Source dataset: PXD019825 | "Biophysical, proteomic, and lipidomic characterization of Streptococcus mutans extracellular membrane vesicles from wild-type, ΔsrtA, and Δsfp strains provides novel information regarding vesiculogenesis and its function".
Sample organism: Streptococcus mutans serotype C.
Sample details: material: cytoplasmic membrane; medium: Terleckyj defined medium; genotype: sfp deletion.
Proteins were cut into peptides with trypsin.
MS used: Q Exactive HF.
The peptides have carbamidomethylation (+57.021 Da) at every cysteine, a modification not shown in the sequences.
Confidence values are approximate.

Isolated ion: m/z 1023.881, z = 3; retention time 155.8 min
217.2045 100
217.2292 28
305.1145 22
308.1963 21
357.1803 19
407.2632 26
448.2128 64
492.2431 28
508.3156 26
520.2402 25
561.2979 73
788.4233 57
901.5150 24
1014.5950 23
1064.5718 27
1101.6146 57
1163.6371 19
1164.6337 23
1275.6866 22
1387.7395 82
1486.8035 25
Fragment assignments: y(4) at 448.2128 | y(5) +I at 561.2979 | y(7) +NI at 788.4233 | y(8) +L at 901.5150 | y(9) +L at 1014.5950 | y(10) +S at 1101.6146 | y(13) +GTQ at 1387.7395 | y(14) +V at 1486.8035 | y(24)^2+ at 1275.6866 | b(4) at 357.1803 | b(5) +Y at 520.2402 | a(5) at 492.2431 | PPL internal at 308.1963 | PPLV internal at 407.2632
Peptide: ADLGYPPLVTPLSQMVGTQSLLNIISGER
Certainty: 90%
Modifications: none | Formula: C136H225N35O43S | Monoisotopic mass: 3068.6216 Da | Explained intensity: 69% | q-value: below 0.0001 | Source protein: Oxaloacetate decarboxylase subunit alpha (IGS65_003125, A0AAX1K426) | Residues: 332-360 | Protein's organism: Streptococcus mutans | Neutral mass: 3068.621 Da | Residues whose order the peaks leave open: A1-G4, P6-M15, G17-Q19, N23-I24, S26-R29